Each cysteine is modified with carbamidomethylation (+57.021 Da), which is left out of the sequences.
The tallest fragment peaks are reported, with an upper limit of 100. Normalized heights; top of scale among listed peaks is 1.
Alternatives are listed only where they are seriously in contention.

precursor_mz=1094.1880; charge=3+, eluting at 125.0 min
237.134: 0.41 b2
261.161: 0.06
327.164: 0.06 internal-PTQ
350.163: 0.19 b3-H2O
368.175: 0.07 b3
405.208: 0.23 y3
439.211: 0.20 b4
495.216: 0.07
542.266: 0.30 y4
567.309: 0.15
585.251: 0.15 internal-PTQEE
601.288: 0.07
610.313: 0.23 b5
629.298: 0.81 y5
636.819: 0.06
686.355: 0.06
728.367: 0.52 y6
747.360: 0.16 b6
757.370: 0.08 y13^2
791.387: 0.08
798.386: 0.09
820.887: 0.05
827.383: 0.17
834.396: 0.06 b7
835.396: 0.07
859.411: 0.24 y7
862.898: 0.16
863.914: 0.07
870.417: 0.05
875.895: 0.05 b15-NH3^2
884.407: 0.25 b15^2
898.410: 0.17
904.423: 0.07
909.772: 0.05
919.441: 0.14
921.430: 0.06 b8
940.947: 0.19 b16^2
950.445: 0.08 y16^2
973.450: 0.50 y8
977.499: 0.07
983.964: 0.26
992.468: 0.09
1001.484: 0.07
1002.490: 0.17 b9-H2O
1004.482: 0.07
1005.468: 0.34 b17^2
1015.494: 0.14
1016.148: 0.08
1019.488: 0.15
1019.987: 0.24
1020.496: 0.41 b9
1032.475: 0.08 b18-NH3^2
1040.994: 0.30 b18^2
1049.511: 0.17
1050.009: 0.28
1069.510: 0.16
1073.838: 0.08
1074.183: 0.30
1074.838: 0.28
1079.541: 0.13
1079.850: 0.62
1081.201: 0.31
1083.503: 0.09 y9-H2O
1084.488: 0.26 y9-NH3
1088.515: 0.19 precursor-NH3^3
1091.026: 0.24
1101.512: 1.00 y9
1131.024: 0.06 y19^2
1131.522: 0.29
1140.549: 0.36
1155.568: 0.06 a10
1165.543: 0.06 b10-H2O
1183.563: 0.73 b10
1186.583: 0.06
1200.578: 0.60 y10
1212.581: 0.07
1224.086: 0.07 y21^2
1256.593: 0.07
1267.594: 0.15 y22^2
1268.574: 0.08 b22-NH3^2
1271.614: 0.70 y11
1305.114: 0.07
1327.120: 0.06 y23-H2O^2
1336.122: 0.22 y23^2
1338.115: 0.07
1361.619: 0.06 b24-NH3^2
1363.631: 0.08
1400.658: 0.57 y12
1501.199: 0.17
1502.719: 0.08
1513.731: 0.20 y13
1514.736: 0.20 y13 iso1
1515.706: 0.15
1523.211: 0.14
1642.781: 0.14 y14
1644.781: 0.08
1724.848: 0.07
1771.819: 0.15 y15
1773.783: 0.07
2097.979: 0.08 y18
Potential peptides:
1. HVMAK(+43.01)HSSVYPTQEELEAVQNMVSHTER [75%]
2. (+43.01)-HVMAKHSSVYPTQEELEAVQNMVSHTER [20%]
The doubt is over which residue is modified.
Protein match: Interleukin enhancer-binding factor 3 (ILF3, Q12906)
Protein positions: 13-40
Species: Homo sapiens
Neutral mass: 3279.542 Da

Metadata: Source organism: Homo sapiens. Sample details: strain: LoVo. Enzyme: trypsin. The spectra were recorded with HCD fragmentation.